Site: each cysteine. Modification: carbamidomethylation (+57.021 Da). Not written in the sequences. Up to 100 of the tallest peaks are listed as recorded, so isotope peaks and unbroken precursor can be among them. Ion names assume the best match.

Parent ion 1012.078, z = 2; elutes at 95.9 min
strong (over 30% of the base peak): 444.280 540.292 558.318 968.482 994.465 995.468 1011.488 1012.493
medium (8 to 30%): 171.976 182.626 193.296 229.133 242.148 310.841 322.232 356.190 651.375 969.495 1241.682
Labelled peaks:
242.148  b2
356.190  b3
444.280  y4
558.318  y5
651.375  b6-H2O
1241.682  y11
Putative peptide: LQNLSILSQQLNLNPSIK
How sure: 90%
Close rivals: none
Mods: none
Molecular formula: C89H155N25O28
Explained intensity: 24%
Precursor neutral mass: 2022.141 Da
Order taken from the database: L1-Q2, L4-L7, S8-L13, P15-K18

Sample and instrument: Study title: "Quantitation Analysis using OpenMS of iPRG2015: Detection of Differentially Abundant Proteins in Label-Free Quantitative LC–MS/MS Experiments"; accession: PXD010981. Sample species: Saccharomyces cerevisiae. Sample details: strain: S288c (ATCC 204508); material: tryptic digest of whole cells with spiked-in protein digests; spike-in mixture: sample 1. The proteins had been digested by trypsin. Note that the data were acquired on Q Exactive with HCD fragmentation.